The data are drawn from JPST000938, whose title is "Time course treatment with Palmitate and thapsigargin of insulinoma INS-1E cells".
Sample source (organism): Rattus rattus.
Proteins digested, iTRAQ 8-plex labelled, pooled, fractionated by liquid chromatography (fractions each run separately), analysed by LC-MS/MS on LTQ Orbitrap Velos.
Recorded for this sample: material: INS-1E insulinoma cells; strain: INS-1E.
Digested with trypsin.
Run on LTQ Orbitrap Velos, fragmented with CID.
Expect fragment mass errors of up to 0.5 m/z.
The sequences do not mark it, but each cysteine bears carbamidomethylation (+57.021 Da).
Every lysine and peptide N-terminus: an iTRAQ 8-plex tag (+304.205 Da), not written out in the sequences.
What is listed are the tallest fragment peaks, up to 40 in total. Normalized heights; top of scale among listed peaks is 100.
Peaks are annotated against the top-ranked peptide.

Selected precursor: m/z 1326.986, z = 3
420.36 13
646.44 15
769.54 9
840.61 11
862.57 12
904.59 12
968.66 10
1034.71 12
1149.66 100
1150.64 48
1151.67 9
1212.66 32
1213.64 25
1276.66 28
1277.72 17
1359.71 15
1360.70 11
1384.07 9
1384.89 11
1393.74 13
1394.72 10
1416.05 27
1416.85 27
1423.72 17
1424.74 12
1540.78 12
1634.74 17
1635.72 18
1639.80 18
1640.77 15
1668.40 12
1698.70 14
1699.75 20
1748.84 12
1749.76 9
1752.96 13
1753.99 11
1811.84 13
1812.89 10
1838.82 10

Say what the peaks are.
  420.36 b1
  646.44 b3
  862.57 b5
  904.59 y7
  968.66 b15-H2O++
  1034.71 b7
  1149.66 b8
  1150.64 b8 13C
  1276.66 y10
  1277.72 y10 13C
  1393.74 b10
  1394.72 b10 13C
  1416.05 y23++
  1423.72 y11
  1424.74 y11 13C
  1540.78 b11
  1639.80 b12
  1640.77 b12 13C
  1698.70 y13
  1752.96 b13
  1753.99 b13 13C
  1811.84 y14
  1812.89 y14 13C

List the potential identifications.
  DLLSETADPFFVLNSDVICDFPFQAM(ox)VQFHR 99%

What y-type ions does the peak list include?
y7, y10, y11, y13, y14 and y23.